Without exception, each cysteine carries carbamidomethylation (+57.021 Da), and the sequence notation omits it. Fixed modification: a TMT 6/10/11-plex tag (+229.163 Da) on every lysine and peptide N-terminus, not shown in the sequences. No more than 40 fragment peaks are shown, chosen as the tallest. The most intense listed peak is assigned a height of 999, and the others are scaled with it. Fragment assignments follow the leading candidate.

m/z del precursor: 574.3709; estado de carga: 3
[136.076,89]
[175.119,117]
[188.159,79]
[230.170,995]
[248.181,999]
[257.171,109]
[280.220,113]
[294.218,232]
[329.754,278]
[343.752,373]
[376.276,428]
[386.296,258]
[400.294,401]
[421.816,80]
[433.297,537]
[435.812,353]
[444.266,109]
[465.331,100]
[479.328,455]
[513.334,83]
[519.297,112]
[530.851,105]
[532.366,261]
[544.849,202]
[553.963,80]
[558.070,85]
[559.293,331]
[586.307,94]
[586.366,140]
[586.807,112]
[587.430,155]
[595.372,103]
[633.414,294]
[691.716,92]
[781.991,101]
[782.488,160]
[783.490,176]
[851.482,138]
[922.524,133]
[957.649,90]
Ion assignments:
ion	m/z
y1 +K	376.276
y2 +G	433.297
y3 +V	532.366
y4 +T	633.414
y6 +SM	851.482
y7 +A	922.524
b1 +K	587.430
b1 2+	294.218
b2 2+ +V	343.752
b3 2+ +I	400.294
b4 2+ +A	435.812
b5 +S	957.649
b5 2+	479.328
b6 2+ +M	544.849
b7 2+ +T	595.372
b7-H2O 2+	586.366
intact tag	230.170
Ranked matches:
1. KVIASMTVGK, probability 99%
PTMs: only the fixed ones
Precursor error: +1.1 ppm
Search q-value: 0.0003
Protein: AP-1 complex subunit beta-1 (AP1B1, Q10567)
Order not shown by the fragments: none

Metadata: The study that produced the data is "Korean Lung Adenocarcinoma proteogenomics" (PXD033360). The origin of the sample is Homo sapiens. Digest: trypsin. Instrument: Q Exactive (fragmentation by HCD).